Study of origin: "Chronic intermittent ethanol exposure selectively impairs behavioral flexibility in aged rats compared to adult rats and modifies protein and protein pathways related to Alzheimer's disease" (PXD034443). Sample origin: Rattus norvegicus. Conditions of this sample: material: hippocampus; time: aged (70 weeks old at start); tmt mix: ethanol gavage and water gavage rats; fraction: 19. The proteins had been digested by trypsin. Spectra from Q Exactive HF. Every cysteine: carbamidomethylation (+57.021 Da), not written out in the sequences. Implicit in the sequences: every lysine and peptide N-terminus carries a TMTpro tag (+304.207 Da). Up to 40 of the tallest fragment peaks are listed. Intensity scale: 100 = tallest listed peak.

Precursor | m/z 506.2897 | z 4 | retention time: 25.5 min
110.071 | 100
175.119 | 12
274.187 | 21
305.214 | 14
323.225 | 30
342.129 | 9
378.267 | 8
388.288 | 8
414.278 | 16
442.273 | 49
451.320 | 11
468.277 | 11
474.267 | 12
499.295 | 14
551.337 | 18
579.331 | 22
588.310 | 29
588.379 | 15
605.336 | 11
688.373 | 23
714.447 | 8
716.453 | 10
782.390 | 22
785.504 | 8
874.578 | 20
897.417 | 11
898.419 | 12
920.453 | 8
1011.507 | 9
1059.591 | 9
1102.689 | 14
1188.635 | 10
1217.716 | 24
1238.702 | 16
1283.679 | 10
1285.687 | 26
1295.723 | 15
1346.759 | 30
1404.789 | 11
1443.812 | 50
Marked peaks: 451.320 = y1+ +K | 874.578 = y5+ | 1102.689 = y7+ +VE | 1217.716 = y8+ +D | 1346.759 = y9+ +E | 1443.812 = y10+ +P | 442.273 = b1+ +H | 579.331 = b2+ +H | 920.453 = b5+ +PED | 414.278 = a1+ | 551.337 = a2+ | 342.129 = PED internal | 110.071 = H immonium | 305.214 = cleaved tag
Possible peptides:
- HHPEDVEPAVRK - very strong, 99%
Modifications: only the fixed ones
Elemental formula: C77[13C]14H146N22[15N]4O25
Share of listed intensity explained: 51%
Bond coverage: 7 of 11
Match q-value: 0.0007
Source protein: Aldo-keto reductase family 1 member A1 (Akr1a1, P51635)
Position in protein: 86-97
Neutral mass: 2021.130 Da
Order not shown by the fragments: V6-E7, P8-R11